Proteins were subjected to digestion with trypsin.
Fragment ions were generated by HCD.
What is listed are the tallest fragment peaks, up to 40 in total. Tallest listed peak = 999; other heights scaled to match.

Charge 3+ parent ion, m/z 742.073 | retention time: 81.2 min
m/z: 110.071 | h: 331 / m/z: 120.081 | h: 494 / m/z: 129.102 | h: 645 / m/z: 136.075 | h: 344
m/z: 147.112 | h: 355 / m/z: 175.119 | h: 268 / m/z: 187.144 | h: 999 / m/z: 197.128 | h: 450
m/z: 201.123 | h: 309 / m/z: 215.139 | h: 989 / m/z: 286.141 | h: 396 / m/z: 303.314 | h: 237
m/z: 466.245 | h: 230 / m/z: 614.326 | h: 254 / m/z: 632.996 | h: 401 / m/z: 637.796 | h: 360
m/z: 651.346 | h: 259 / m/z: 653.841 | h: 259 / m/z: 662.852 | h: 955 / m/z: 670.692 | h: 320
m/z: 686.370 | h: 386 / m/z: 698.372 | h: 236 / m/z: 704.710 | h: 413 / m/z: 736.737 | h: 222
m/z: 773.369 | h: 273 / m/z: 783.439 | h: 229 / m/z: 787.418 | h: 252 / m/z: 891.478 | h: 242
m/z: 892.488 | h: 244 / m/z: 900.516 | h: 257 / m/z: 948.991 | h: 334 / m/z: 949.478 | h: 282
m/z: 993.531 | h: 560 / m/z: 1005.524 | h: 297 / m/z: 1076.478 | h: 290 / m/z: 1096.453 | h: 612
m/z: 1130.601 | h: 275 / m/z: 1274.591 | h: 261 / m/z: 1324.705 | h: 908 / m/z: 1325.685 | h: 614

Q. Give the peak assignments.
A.
y1 +K: 147.11
y6: 651.35
y8 +QI: 892.49
y9 +T: 993.53
y10 +H: 1130.60
y11++ +P: 614.33
y12 +P: 1324.71
y12++: 662.85
y14++ +KL: 783.44
y16++ +TD: 891.48
y17++ +D: 948.99
y17+++: 633.00
y18++ +L: 1005.52
y18+++: 670.69
b2 +IT: 215.14
b7: 787.42
y1-H2O: 129.10
y12-H2O++: 653.84
b2-H2O: 197.13
a2: 187.14
immonium H: 110.07
immonium F: 120.08

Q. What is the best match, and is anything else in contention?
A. ITLDTDKLPPHTQIFQAGTK (99%)